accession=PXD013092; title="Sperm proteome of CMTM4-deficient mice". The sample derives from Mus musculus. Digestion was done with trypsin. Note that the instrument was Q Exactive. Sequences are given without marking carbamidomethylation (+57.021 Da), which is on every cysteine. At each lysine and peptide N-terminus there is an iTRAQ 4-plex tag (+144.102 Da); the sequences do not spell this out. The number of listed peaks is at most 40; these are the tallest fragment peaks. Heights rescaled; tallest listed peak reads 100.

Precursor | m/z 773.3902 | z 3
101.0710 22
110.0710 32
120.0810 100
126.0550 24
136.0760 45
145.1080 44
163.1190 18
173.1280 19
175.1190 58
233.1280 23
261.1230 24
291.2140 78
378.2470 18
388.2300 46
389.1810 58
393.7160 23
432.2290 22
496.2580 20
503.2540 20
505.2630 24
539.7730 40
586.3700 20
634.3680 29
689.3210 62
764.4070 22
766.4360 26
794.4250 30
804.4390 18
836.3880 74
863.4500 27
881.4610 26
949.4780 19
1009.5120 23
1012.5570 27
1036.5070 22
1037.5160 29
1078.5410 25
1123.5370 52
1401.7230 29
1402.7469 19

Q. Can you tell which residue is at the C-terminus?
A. R, that is, arginine.

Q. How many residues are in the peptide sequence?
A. Its length is 20 residues.

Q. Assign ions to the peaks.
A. immonium Q 101.0710; immonium F 120.0810; whole tag 145.1080; y1 175.1190; y3 388.2300; b7-H2O++ 432.2290; b8-H2O++ 496.2580; y4 503.2540; b8++ 505.2630; b9-H2O++ 539.7730; y6 689.3210; a6 766.4360; b6 794.4250; y7 836.3880; b7-H2O 863.4500; b7 881.4610; y8 949.4780; b8 1009.5120; y9 1036.5070; b9-H2O 1078.5410; y10 1123.5370

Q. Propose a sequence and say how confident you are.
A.
  RATSSFSQSVSSLFGEDNVR (confidence 0.99)

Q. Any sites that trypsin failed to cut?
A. Missed after R1; count 1.

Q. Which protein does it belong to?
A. BRI3-binding protein (Bri3bp, Q8BXV2), residues 54 to 73.